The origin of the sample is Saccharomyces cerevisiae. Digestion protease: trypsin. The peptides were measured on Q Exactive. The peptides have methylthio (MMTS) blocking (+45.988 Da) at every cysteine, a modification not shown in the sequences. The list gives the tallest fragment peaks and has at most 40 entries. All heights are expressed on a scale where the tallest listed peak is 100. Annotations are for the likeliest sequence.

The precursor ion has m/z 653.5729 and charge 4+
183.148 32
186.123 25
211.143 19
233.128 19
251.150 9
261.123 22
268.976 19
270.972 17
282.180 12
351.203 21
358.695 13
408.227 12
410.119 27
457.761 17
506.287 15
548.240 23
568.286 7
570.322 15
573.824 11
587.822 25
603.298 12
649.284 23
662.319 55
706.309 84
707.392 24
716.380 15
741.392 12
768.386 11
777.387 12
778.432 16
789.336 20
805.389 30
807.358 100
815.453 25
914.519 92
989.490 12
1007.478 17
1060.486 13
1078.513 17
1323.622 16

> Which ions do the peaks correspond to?
y(5) (548.24), y(6) (649.28), y(7) (706.31), y(8) (807.36), y(10) (1007.48), y(11) (1078.51), b(2) (251.15), b(5) (603.30), b(6) (716.38), b(6)²⁺ (358.70), b(7) (815.45), b(7)²⁺ (408.23), b(8) (914.52), b(8)²⁺ (457.76), b(9)²⁺ (506.29), b(10)²⁺ (587.82), b(11) (1323.62), b(11)²⁺ (662.32), y(8)-H2O (789.34), y(11)-H2O (1060.49), int(PI-CO) (183.15), int(PI) (211.14), int(PY-CO) (233.13), int(PY) (261.12), int(PIA) (282.18), int(PYC) (410.12)

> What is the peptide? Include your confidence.
* IHQSHLVVPYCPIASITGTGSNDR: 99%

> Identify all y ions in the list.
y5, y6, y7, y8, y10 and y11.

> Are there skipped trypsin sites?
No site was missed.